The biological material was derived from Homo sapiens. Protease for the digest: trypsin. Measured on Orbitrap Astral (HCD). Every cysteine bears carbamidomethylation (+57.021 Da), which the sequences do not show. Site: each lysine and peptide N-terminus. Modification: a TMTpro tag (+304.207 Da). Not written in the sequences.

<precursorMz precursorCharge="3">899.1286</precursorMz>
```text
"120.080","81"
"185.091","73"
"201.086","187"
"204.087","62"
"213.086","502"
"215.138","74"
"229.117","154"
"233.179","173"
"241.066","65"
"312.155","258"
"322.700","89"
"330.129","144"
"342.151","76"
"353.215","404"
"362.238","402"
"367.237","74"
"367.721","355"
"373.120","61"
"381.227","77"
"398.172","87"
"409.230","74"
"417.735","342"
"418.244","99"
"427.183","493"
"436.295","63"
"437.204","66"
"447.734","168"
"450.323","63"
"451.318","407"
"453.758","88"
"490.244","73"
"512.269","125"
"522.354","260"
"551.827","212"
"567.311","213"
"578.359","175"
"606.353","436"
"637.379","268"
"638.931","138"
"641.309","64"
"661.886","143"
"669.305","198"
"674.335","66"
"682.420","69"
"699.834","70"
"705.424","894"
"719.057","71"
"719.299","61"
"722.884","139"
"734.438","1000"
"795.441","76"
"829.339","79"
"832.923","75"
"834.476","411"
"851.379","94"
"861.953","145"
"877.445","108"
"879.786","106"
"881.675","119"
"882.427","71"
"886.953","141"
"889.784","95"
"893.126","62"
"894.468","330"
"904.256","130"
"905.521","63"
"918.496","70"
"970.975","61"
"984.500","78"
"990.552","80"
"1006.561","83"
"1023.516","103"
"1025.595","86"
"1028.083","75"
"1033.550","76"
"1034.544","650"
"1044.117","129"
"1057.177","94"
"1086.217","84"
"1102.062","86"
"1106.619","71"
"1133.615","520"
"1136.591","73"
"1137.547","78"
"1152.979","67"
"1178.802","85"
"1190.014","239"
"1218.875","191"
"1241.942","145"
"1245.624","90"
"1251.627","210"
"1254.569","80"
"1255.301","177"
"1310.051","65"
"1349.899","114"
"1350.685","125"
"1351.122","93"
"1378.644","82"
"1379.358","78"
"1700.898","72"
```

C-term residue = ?
Lysine, written K.

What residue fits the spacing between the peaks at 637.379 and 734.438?
The spacing comes out at 97.059. That corresponds to proline (P), residue mass 97.053.

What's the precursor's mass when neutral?
2694.364 Da, found by subtracting 1.00728 from the m/z and multiplying the difference by 3.

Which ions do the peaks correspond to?
y1+ +K 451.318; y2+ +A 522.354; y3+ +D 637.379; y4+ +P 734.438; y4++ 367.721; y5+ +C 894.468; y5++ 447.734; y6+ +E 1023.516; y6++ 512.269; y7+ +L 1136.591; y8+ +D 1251.627; y9+ +V 1350.685; b1+ +G 362.238; b3+ +PF 606.353; b4+ +V 705.424; b5+ +E 834.476; b6+ +A 905.521; b7+ +E 1034.544; b8+ +V 1133.615; y5-NH3+ 877.445; y13-H2O++ 886.953; a3+ 578.359; p-H2O+++ 893.126; int. PD-CO 185.091; int. EA 201.086; int. PD 213.086; int. VE 229.117; int. VPD 312.155; int. EAE 330.129; int. CPD 373.120; int. PDVD 427.183; int. PDVDLE 669.305; immonium F 120.080

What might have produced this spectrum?
GPFVEAEVPDVDLECPDAK
Reliability: 0.99

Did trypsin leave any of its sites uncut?
Zero missed sites.